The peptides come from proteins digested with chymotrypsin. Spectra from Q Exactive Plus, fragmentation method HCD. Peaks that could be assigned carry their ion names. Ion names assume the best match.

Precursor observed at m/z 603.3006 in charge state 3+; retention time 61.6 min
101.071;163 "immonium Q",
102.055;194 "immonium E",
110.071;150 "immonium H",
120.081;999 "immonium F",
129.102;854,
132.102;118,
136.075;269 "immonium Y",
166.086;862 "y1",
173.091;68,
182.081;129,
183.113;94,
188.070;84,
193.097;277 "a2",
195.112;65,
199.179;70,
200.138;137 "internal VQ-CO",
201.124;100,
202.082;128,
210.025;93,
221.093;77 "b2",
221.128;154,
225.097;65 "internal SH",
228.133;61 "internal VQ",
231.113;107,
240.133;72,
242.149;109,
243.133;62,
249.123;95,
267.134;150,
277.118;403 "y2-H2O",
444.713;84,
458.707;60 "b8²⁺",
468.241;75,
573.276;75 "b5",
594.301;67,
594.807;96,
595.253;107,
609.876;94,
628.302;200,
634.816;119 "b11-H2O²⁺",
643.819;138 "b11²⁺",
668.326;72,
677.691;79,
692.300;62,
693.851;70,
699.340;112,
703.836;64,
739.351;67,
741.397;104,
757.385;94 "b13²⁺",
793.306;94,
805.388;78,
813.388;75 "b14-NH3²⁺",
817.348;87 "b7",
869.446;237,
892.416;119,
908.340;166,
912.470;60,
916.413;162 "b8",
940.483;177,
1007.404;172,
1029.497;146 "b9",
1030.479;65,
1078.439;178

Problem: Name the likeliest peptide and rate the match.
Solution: GYSHKDEVIKEVQEF
How sure: high

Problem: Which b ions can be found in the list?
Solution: b2, b5, b7, b8, b9, b11 and b13.